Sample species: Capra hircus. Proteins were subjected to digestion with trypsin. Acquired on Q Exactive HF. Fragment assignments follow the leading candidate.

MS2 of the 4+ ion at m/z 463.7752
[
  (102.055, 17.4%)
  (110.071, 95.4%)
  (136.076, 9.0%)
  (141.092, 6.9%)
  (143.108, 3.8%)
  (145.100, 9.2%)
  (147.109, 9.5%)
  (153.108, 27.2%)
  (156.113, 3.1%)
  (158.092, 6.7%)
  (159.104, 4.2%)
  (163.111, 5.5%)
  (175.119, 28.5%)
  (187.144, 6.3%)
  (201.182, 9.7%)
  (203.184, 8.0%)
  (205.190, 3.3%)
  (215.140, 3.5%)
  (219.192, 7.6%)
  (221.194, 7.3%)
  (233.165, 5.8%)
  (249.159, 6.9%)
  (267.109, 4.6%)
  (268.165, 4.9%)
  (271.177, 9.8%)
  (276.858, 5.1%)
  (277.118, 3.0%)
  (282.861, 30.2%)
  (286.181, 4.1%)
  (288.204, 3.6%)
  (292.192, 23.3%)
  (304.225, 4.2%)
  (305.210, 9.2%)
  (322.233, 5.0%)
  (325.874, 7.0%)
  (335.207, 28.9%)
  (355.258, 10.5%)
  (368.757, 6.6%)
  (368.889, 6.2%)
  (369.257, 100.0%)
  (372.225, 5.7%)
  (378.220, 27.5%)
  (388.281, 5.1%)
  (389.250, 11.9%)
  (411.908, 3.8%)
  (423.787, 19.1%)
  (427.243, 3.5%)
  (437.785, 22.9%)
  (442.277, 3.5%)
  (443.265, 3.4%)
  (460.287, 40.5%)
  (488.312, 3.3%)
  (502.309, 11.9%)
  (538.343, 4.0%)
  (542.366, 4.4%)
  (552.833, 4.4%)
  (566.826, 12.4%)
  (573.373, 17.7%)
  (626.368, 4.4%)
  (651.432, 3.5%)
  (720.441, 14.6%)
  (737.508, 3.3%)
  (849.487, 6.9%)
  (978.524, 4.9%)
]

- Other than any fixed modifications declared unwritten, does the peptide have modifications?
  Yes, report an iTRAQ 8-plex tag on the N-terminus and an iTRAQ 8-plex tag on K1.

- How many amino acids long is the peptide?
  Number of residues: 10.

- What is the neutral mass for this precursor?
  From (m/z − 1.00728) × 4 we get 1851.072 Da.

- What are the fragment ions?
  175.119 [y1] | 288.204 [y2] | 389.250 [y3] | 460.287 [y4] | 573.373 [y5] | 720.441 [y6] | 849.487 [y7] | 978.524 [y8] | 737.508 [b1] | 369.257 [b1^2+] | 437.785 [b2^2+] | 292.192 [b2^3+] | 502.309 [b3^2+] | 335.207 [b3^3+] | 566.826 [b4^2+] | 378.220 [b4^3+] | 427.243 [b5^3+] | 158.092 [y1-NH3] | 271.177 [y2-NH3] | 372.225 [y3-NH3] | 442.277 [y4-H2O] | 443.265 [y4-NH3] | 187.144 [int. TI-CO] | 215.140 [int. TI] | 267.109 [int. HE] | 277.118 [int. EF] | 102.055 [Imm-E] | 110.071 [Imm-H] | 305.210 [whole tag]

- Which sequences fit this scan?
  1. [iTRAQ8plex]-K[iTRAQ8plex]HEEFIATIR: 99%

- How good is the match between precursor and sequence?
  A theoretical m/z of 463.7780 puts the error at -6.0 ppm.

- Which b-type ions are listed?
  b1, b2, b3, b4 and b5.

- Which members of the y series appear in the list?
  y1, y2, y3, y4, y5, y6, y7 and y8.

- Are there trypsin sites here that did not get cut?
  1, on the C-terminal side of K1.